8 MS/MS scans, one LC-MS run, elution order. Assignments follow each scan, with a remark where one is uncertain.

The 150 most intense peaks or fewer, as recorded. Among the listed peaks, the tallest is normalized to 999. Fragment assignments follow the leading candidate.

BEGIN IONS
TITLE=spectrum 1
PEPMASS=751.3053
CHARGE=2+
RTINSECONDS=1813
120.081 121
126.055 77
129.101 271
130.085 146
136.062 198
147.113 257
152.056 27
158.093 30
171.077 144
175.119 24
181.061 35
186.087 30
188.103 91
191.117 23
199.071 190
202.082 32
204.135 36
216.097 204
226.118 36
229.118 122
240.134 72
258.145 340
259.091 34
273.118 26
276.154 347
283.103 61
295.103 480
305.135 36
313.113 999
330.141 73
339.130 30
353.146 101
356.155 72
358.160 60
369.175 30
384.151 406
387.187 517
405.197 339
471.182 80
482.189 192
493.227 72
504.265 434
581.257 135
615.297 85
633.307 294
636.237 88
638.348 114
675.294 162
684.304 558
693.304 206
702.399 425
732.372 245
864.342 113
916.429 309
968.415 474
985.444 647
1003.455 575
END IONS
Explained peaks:
129.101  y1-H2O+
130.085  y1-NH3+
147.113  y1+
158.093  internal-NA-CO
186.087  internal-NA
188.103  a2+
199.071  b2-NH3+
202.082  internal-SN
216.097  b2+
229.118  internal-VE
258.145  y2-H2O+
259.091  internal-EE
273.118  internal-SNA
276.154  y2+
313.113  b3-NH3+
330.141  b3+
358.160  internal-EVE
384.151  b4-NH3+
387.187  y3-H2O+
405.197  y3+
471.182  b5-NH3+
504.265  y4+
615.297  y5-H2O+
633.307  y5+
732.372  y6+
916.429  y8-H3PO4+
1003.455  y9-H3PO4+
Proposed peptide: QSNASS(+79.97)DVEVEEK
Reliability: strong, 95%
Lower-ranked matches: n/a

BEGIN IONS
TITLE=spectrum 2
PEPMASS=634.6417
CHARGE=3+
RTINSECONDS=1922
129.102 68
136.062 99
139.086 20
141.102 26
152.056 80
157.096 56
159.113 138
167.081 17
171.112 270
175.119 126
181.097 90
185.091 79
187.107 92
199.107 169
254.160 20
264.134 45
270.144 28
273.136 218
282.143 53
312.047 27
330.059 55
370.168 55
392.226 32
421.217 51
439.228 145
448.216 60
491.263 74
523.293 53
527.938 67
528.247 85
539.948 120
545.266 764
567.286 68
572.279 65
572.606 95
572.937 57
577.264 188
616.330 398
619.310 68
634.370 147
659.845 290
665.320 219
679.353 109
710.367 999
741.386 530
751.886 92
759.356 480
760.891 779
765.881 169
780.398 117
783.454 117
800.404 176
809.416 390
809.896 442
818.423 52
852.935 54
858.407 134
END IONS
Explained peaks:
157.096  internal-SP-CO
159.113  a2+
167.081  internal-SP-H2O
171.112  internal-PT-CO
175.119  y1+
181.097  internal-PT-H2O
185.091  internal-SP
187.107  b2+
199.107  internal-PT
254.160  internal-PR
264.134  y5-H2O++
273.136  y5++
448.216  y4+
545.266  y5+
572.606  y16+++
572.937  y16+++ M+1
616.330  y12-H3PO4++
659.845  y13-H3PO4++
665.320  y12++
710.367  y14-H3PO4++
741.386  y7+
759.356  y14++
760.891  y15-H3PO4++
809.416  b8-NH3+
852.935  y17-H3PO4++
858.407  y16++
Proposed peptide: VSPTTSPRPAS(+79.97)PVPGSER
Reliability: very strong, 99%
Lower-ranked matches: n/a

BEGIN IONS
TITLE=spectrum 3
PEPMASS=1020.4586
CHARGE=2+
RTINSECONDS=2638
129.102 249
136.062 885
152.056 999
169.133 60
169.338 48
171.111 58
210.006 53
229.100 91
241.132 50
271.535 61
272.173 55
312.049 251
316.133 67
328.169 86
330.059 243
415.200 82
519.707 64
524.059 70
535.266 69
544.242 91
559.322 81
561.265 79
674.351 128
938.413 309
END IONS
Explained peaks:
129.102  y1-H2O+
316.133  b3+
415.200  b4+
544.242  b5+
559.322  y5+
674.351  y6+
Proposed peptide: SPMVEQAVQT(+79.97)GSADNLNAK
Reliability: weak, 45%
Lower-ranked matches: SPMVEQAVQTGS(+79.97)ADNLNAK (weak, 45%)
Same sequence; the site is what is uncertain.

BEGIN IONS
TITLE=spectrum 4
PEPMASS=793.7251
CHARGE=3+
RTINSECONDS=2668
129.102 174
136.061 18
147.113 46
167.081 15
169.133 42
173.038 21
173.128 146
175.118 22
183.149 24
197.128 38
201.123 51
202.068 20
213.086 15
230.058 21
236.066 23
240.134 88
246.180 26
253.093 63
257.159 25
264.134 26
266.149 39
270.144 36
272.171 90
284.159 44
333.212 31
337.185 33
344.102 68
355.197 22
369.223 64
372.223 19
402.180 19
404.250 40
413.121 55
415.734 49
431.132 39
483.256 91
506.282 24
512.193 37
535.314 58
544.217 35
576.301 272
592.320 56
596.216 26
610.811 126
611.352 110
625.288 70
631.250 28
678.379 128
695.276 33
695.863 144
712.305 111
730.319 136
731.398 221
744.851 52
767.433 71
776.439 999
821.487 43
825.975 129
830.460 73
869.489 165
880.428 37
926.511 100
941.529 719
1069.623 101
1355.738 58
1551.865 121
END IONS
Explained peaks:
129.102  y1-H2O+
147.113  y1+
169.133  internal-VP-CO
173.128  a2+
197.128  internal-VP
201.123  b2+
246.180  y2+
257.159  internal-QK
266.149  internal-SVP-H2O
270.144  b3-H3PO4+
284.159  internal-SVP
333.212  y3+
355.197  internal-PVSA
404.250  y4+
483.256  internal-PVSAQ
535.314  y10++
544.217  b5-H3PO4+
611.352  internal-PVSAQK
631.250  b6-H3PO4+
678.379  y13++
730.319  b7-H3PO4+
731.398  y7+
767.433  y15-H2O++
776.439  y15++
825.975  y16++
869.489  y17++
926.511  y18++
941.529  y9+
1069.623  y10+
1355.738  y13+
1551.865  y15+
Proposed peptide: SLS(+79.97)C(+57.02)NSVPVSAQKPLPTEASVK
Reliability: strong, 90%
Lower-ranked matches: S(+79.97)LSC(+57.02)NSVPVSAQKPLPTEASVK (very weak, 5%)
Same sequence; the site is what is uncertain.

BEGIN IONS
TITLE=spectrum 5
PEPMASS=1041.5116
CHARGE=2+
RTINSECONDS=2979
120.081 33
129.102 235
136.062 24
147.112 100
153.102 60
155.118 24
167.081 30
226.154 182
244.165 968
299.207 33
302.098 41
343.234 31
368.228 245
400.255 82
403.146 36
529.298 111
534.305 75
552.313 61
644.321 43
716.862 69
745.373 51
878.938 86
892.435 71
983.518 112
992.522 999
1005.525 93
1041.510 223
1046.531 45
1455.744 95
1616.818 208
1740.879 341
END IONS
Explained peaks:
120.081  F immonium
129.102  y1-H2O+
147.112  y1+
226.154  y2-H2O+
244.165  y2+
299.207  b3+
302.098  internal-DEG
343.234  y3+
368.228  b4-H3PO4+
400.255  y4+
403.146  internal-TDEG
529.298  y5+
552.313  b6-H3PO4+
644.321  y6+
716.862  y14++
745.373  y7+
878.938  y18-H3PO4++
892.435  y8+
992.522  parent-H3PO4++
1005.525  y9+
1041.510  parent++
1455.744  b15-H3PO4+
1616.818  y16+
1740.879  b18-H3PO4+
Proposed peptide: KVAS(+79.97)PSPSGSVLFTDEGVPK
Reliability: strong, 95%
Lower-ranked matches: n/a

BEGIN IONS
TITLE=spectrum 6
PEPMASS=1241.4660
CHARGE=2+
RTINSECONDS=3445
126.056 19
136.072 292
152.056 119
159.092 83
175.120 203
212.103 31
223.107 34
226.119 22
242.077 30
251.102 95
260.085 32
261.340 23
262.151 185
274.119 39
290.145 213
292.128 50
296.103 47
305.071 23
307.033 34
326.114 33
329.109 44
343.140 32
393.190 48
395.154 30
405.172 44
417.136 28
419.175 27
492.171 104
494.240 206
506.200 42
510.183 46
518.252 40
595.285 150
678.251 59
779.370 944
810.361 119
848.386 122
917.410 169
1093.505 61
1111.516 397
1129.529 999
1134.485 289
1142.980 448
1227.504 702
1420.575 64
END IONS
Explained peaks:
159.092  W immonium
175.120  y1+
223.107  internal-YS-CO
242.077  b3-H2O+
251.102  internal-YS
260.085  b3+
262.151  y2+
274.119  internal-SW
292.128  internal-YQ
393.190  y3+
492.171  b5-H2O+
494.240  y4+
510.183  b5+
595.285  y5+
678.251  b6-H2O+
779.370  y7+
848.386  y8-H3PO4+
1129.529  y11-H3PO4+
1227.504  y11+
Proposed peptide: GSDYSWS(+79.97)YQTPPSS(+79.97)PSTTMSR
Reliability: weak, 40%
Lower-ranked matches: GSDYSWSYQT(+79.97)PPSS(+79.97)PSTTMSR (very weak, 30%); GSDYSWSY(+79.97)QTPPSS(+79.97)PSTTMSR (very weak, 20%); GSDYS(+79.97)WSYQTPPSS(+79.97)PSTTMSR (very weak, 5%)
Same sequence; the site is what is uncertain.

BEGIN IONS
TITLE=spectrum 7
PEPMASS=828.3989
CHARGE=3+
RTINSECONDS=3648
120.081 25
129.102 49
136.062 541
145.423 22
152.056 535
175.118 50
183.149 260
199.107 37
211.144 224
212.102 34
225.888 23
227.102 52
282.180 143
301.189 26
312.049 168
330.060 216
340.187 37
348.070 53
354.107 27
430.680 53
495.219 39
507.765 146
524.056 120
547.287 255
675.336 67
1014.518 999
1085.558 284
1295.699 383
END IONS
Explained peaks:
175.118  y1+
183.149  internal-PI-CO
199.107  internal-PE-CO
211.144  internal-PI
227.102  internal-PE
282.180  internal-PIA
340.187  internal-PEL
354.107  b3+
507.765  y9++
547.287  y5+
675.336  y6+
1014.518  y9+
1085.558  y10+
1295.699  y12+
Proposed peptide: S(+79.97)SVKT(+79.97)PESIVPIAPELQPSTSR
Reliability: very weak, 25%
Lower-ranked matches: S(+79.97)SVKTPES(+79.97)IVPIAPELQPSTSR (very weak, 20%); SS(+79.97)VKT(+79.97)PESIVPIAPELQPSTSR (very weak, 15%); SS(+79.97)VKTPES(+79.97)IVPIAPELQPSTSR (very weak, 15%)
Same sequence; the site is what is uncertain.

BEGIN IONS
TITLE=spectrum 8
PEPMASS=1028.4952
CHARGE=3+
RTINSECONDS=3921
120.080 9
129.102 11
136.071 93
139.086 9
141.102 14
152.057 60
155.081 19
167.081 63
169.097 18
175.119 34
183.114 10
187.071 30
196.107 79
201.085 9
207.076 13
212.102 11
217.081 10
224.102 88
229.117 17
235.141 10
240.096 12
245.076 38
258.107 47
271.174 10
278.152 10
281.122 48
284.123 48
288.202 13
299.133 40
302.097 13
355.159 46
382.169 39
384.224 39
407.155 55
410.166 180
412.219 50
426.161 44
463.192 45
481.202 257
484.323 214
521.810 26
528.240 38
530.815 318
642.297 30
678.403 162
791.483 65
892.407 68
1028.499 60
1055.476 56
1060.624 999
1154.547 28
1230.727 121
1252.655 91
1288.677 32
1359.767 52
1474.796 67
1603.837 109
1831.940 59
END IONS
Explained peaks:
141.102  internal-AP-CO
155.081  internal-PG
169.097  internal-AP
175.119  y1+
187.071  internal-GE
201.085  internal-EA
217.081  internal-ED-CO
224.102  b3-H3PO4+
229.117  internal-VE
240.096  internal-GEA-H2O
245.076  internal-ED
258.107  internal-GEA
271.174  y2-NH3+
281.122  b4-H3PO4+
284.123  internal-PGE
288.202  y2+
299.133  internal-PSN
302.097  internal-DEG
355.159  internal-PGEA
410.166  b5-H3PO4+
412.219  internal-PSNI
481.202  b6-H3PO4+
484.323  y4+
521.810  y10-H2O++
530.815  y10++
678.403  y6+
791.483  y7+
892.407  b10-H3PO4+
1028.499  parent+++
1055.476  b11-H3PO4+
1060.624  y10+
1154.547  b12-H3PO4+
1230.727  y12+
1288.677  y24++
1359.767  y13+
1474.796  y14+
1603.837  y15+
1831.940  y17+
Proposed peptide: GS(+79.97)PGEAPSNIYVEVEDEGLPATLGHPVLR
Reliability: strong, 95%
Lower-ranked matches: n/a

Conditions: Organism(s): Homo sapiens. Proteomic and phosphoproteomic profiling of a panel of AML, esophageal and hepatocellular carcinoma cell lines, each grown in three independent cultures, to train a machine learning model that ranks anti-cancer drugs by efficacy. Runs are basal profiles without drug treatment. Sample conditions: material: cancer cell line. Protease used: trypsin. Instrument used: Q Exactive Plus.